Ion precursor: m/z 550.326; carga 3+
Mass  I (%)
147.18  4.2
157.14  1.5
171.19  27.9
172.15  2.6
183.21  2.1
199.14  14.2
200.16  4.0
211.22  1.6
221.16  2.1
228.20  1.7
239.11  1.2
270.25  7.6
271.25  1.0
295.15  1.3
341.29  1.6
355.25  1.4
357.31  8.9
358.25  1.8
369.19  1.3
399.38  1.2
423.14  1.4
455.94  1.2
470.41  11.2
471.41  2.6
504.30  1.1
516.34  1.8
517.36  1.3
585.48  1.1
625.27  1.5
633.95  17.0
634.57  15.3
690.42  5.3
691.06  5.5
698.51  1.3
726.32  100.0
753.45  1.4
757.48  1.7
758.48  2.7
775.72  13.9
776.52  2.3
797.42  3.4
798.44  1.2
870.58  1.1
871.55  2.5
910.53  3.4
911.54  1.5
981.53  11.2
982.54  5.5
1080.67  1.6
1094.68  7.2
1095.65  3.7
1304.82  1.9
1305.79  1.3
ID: VVALPAREDIDLPIK
Confidence in the match: very high, 99%
Mods: none | Molecular formula: C75H129N19O22 | Share of listed intensity explained: 65% | Bond coverage: 7 of 14 | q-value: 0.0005 | Organism: Ruminiclostridium cellulolyticum
Assigned peaks:
y1: 147.18
y3: 357.31
y4: 470.41
y11^2: 633.95
y13^2: 726.32
y14^2: 775.72
b2: 199.14
b3: 270.25
a2: 171.19
y3 M+1: 358.25
y4 M+1: 471.41

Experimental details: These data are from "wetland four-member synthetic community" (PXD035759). Conditions of this sample: organism: Ruminiclostridium cellulolyticum + Desulfovibrio vulgaris + Methanospirillum hungatei + Methanosaeta concilii; strain: H10 + Hildenborough + JF-1 + GP6; material: cells (quad-culture cell pellet); medium: modified VM medium with 10 g/L cellulose. Protease used: trypsin. Spectra were acquired by HCD fragmentation; the instrument was LTQ Orbitrap Elite. Fragment m/z values are accurate only to about 0.5.